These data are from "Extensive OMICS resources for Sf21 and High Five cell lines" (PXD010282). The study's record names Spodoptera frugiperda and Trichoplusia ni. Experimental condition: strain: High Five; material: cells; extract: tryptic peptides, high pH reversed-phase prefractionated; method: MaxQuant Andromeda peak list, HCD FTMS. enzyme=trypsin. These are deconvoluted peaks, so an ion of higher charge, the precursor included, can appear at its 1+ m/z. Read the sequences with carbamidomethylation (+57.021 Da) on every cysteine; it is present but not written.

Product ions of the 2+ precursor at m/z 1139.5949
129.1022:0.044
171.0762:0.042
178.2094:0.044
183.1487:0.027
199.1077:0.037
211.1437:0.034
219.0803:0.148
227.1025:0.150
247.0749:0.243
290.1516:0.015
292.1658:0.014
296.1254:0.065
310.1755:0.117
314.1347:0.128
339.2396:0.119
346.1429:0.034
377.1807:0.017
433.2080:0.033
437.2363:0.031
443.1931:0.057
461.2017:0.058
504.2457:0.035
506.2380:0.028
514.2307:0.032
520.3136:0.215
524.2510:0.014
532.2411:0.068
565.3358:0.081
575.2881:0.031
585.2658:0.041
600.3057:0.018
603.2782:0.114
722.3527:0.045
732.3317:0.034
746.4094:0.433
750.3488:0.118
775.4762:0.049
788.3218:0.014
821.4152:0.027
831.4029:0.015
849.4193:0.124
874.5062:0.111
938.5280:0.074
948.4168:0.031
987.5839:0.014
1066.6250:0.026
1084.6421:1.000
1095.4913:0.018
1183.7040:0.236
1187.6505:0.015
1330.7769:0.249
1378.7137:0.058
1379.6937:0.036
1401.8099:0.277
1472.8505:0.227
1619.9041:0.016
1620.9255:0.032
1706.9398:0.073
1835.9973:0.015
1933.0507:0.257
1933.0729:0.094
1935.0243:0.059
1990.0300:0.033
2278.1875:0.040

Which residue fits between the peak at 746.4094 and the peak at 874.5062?
That is a gap of 128.0968, so it matches lysine (K) (residue mass 128.0950).

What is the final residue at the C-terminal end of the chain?
That is lysine (K).

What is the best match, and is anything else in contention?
{"DMVPESFAAFVPLKPEPIYK": 0.99}

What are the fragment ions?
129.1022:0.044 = y1-H2O
171.0762:0.042 = ?
178.2094:0.044 = ?
183.1487:0.027 = internal-PL-CO
199.1077:0.037 = internal-PE-CO
211.1437:0.034 = internal-PL
219.0803:0.148 = a2
227.1025:0.150 = internal-PE
247.0749:0.243 = b2
290.1516:0.015 = internal-FAA
292.1658:0.014 = y2-H2O
296.1254:0.065 = internal-PES-H2O
310.1755:0.117 = y2
314.1347:0.128 = internal-PES
339.2396:0.119 = internal-PLK
346.1429:0.034 = b3
377.1807:0.017 = internal-SFAA
433.2080:0.033 = ?
437.2363:0.031 = internal-PEPI
443.1931:0.057 = b4
461.2017:0.058 = internal-PESF
504.2457:0.035 = ?
506.2380:0.028 = ?
514.2307:0.032 = ?
520.3136:0.215 = y4
524.2510:0.014 = ?
532.2411:0.068 = internal-PESFA
565.3358:0.081 = internal-PLKPE
575.2881:0.031 = ?
585.2658:0.041 = ?
600.3057:0.018 = internal-PEPIY
603.2782:0.114 = internal-PESFAA
722.3527:0.045 = ?
732.3317:0.034 = ?
746.4094:0.433 = y6
750.3488:0.118 = ?
775.4762:0.049 = ?
788.3218:0.014 = b7-H2O
821.4152:0.027 = ?
831.4029:0.015 = ?
849.4193:0.124 = ?
874.5062:0.111 = y7
938.5280:0.074 = ?
948.4168:0.031 = b9
987.5839:0.014 = y8
1066.6250:0.026 = y9-H2O
1084.6421:1.000 = y9
1095.4913:0.018 = b10
1183.7040:0.236 = y10
1187.6505:0.015 = ?
1330.7769:0.249 = y11
1378.7137:0.058 = ?
1379.6937:0.036 = ?
1401.8099:0.277 = y12
1472.8505:0.227 = y13
1619.9041:0.016 = y14
1620.9255:0.032 = ?
1706.9398:0.073 = y15
1835.9973:0.015 = y16
1933.0507:0.257 = y17
1933.0729:0.094 = ?
1935.0243:0.059 = ?
1990.0300:0.033 = ?
2278.1875:0.040 = p